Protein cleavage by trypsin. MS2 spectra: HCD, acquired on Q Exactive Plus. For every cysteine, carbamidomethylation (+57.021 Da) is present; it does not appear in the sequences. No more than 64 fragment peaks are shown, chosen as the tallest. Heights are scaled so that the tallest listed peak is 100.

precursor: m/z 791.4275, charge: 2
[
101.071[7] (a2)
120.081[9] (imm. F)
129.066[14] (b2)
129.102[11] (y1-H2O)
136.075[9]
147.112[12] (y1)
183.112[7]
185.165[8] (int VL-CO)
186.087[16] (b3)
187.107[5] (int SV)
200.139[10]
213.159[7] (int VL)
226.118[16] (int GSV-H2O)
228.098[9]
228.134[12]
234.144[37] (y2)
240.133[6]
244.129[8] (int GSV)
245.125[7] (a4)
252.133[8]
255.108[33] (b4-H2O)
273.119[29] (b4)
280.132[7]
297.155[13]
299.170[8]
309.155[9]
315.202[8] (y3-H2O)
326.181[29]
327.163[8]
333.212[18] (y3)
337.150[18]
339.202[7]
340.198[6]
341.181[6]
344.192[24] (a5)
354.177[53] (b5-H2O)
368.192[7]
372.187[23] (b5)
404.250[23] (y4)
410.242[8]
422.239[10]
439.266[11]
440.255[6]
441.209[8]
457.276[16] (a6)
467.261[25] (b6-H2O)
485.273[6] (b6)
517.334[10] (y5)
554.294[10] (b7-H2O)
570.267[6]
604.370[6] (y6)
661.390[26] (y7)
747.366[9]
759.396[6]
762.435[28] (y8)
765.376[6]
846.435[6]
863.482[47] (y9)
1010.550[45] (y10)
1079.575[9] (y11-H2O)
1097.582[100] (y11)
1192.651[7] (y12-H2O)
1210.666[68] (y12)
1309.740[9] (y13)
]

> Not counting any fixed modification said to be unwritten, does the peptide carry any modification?
No reportable modification.

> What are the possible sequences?
GAGSVLSFTTGSLAVSK
Reliability: confident, 99%
Other possibilities: none in contention

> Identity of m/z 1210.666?
The ion y12 gives the peak at m/z 1210.666; it corresponds to the last 12 residues (LSFTTGSLAVSK), charge 1+.

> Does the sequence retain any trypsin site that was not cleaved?
Missed sites: 0.

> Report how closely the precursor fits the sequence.
The calculated m/z is 791.4278, so the error is -0.3 ppm.